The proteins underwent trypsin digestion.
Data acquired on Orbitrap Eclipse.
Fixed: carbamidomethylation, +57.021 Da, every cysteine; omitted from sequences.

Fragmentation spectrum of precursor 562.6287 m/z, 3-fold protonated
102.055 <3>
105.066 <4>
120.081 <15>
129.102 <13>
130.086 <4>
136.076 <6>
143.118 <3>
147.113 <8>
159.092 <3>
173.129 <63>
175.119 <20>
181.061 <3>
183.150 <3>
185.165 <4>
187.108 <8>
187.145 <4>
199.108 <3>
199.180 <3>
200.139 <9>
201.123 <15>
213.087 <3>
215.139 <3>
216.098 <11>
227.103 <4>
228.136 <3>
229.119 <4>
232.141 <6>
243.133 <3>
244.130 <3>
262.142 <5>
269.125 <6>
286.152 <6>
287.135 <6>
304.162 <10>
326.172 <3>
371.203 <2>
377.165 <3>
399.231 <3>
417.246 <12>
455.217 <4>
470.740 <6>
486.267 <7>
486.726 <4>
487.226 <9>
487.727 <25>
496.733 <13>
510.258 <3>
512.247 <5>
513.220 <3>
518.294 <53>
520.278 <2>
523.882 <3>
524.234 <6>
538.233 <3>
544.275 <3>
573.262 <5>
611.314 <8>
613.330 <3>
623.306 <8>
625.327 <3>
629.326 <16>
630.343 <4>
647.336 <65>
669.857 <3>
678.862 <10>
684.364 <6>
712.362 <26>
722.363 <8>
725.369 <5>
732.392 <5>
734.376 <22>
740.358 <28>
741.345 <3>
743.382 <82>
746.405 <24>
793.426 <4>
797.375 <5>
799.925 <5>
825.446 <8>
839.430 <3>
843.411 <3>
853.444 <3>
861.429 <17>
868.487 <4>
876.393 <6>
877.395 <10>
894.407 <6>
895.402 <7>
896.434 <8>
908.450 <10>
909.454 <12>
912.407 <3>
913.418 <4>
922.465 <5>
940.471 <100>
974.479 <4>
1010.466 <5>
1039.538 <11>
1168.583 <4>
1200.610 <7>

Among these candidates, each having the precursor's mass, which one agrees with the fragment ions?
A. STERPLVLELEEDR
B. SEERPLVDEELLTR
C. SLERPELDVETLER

It's C: SLERPELDVETLER. Matched b and y fragment ions: 3 for A, 3 for B and 20 for C.

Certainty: confident, 99%
Fragment assignments:
- 102.055: imm(E)
- 173.129: a(2)
- 175.119: y(1)
- 187.145: internal TL-CO
- 199.108: internal PE-CO
- 201.123: b(2)
- 215.139: internal TL
- 227.103: internal PE
- 229.119: internal LD
- 243.133: internal LE
- 286.152: y(2)-H2O
- 287.135: y(2)-NH3
- 304.162: y(2)
- 399.231: y(3)-H2O
- 417.246: y(3)
- 455.217: internal PELD
- 470.740: b(8)²⁺
- 486.267: b(4)
- 512.247: internal ERPE
- 518.294: y(4)
- 520.278: b(9)²⁺
- 629.326: y(5)-H2O
- 647.336: y(5)
- 669.857: y(11)-H2O²⁺
- 678.862: y(11)²⁺
- 684.364: a(6)
- 712.362: b(6)
- 734.376: y(12)-H2O²⁺
- 743.382: y(12)²⁺
- 746.405: y(6)
- 799.925: y(13)²⁺
- 825.446: b(7)
- 861.429: y(7)
- 922.465: b(8)-H2O
- 940.471: b(8)
- 1039.538: b(9)
- 1168.583: b(10)
- 1200.610: y(10)